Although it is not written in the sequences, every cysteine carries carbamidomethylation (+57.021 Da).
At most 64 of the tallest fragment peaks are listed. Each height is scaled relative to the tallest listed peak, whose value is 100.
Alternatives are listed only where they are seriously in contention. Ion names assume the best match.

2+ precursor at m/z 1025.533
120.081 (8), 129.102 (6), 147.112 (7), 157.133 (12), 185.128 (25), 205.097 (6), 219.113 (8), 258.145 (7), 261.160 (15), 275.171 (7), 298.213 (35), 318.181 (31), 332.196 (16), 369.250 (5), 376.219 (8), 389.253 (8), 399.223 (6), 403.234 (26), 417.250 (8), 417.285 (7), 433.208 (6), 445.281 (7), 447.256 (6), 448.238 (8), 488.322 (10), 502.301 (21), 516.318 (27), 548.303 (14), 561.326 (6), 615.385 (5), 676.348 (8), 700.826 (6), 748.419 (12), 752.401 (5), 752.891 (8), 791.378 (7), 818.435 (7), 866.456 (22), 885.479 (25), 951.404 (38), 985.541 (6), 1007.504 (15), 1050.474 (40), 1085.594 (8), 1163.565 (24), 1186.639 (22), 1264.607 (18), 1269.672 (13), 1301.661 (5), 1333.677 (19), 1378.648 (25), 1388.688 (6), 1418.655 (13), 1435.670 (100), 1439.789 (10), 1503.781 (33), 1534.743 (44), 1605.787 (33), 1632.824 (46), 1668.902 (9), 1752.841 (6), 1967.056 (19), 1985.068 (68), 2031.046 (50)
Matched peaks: [(147.11, "y_1 +K"), (448.24, "y_4 +TEA"), (561.33, "y_5 +L"), (676.35, "y_6 +D"), (791.38, "y_7 +D"), (951.40, "y_8 +C"), (1050.47, "y_9 +V"), (1163.57, "y_10 +L"), (1264.61, "y_11 +T"), (1378.65, "y_12 +N"), (1435.67, "y_13 +G"), (1534.74, "y_14 +V"), (1605.79, "y_15 +A"), (1752.84, "y_16 +F"), (185.13, "b_2 +AI"), (298.21, "b_3 +L"), (445.28, "b_4 +F"), (516.32, "b_5 +A"), (615.39, "b_6 +V"), (129.10, "y_1-H2O"), (1418.66, "y_13-NH3"), (157.13, "a_2"), (417.29, "a_4"), (488.32, "a_5"), (219.11, "internal FA"), (261.16, "internal LF"), (318.18, "internal FAV"), (332.20, "internal LFA"), (120.08, "Imm-F")]
Top hit: AILFAVGNTLVCDDLTEAK (confidence 0.99)
Elemental formula: C90H148N22O30S; Bonds covered: 15 of 18; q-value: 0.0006

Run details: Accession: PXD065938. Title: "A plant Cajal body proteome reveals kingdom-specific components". Sample species: Nicotiana benthamiana. Conditions of this sample: material: leaf nuclear fractions and isolated Cajal bodies; extract: fluorescence-activated sorted nuclei and particles, crosslink reversed; method: label-free, Orbitrap Exploris 480, top20 HCD; pooled peak list. The enzyme used for digestion was trypsin. The peak lists were processed by MaxQuant, which moves fragments of known charge to their 1+ m/z.